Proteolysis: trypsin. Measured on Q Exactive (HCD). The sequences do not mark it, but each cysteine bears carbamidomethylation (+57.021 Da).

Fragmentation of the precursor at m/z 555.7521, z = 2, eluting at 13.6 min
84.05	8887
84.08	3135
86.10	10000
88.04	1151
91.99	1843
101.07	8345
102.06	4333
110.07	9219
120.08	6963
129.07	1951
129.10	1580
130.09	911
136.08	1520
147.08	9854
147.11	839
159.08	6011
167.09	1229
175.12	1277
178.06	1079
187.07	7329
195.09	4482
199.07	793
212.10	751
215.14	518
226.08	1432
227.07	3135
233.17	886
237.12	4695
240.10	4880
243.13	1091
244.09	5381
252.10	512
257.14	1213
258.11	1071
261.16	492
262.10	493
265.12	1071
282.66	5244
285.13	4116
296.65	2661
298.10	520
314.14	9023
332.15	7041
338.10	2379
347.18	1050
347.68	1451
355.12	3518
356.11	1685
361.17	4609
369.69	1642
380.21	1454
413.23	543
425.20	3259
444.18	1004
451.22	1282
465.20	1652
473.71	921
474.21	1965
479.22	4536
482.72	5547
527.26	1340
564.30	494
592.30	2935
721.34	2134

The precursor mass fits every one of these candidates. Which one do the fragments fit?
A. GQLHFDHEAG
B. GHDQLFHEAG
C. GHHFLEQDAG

C; GHHFLEQDAG.

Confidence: 0.99
Peak identities: 84.05 = imm(E-H2O) | 86.10 = imm(L/I) | 88.04 = imm(D) | 101.07 = imm(Q) | 102.06 = imm(E) | 110.07 = imm(H) | 120.08 = imm(F) | 129.07 = y2-H2O | 147.08 = y2 | 159.08 = int. DA-CO | 167.09 = a2 | 187.07 = int. DA | 195.09 = b2 | 215.14 = int. LE-CO | 233.17 = int. FL-CO | 240.10 = int. EQ-H2O | 243.13 = int. LE | 244.09 = y3-H2O | 257.14 = int. HF-CO | 258.11 = int. EQ | 261.16 = int. FL | 262.10 = y3 | 285.13 = int. HF | 296.65 = b5^2+ | 314.14 = b3-H2O | 332.15 = b3 | 361.17 = b6^2+ | 425.20 = b7^2+ | 451.22 = a4 | 473.71 = b8-H2O^2+ | 474.21 = b8-NH3^2+ | 479.22 = b4 | 482.72 = b8^2+ | 527.26 = int. HFLE | 564.30 = a5 | 592.30 = b5 | 721.34 = b6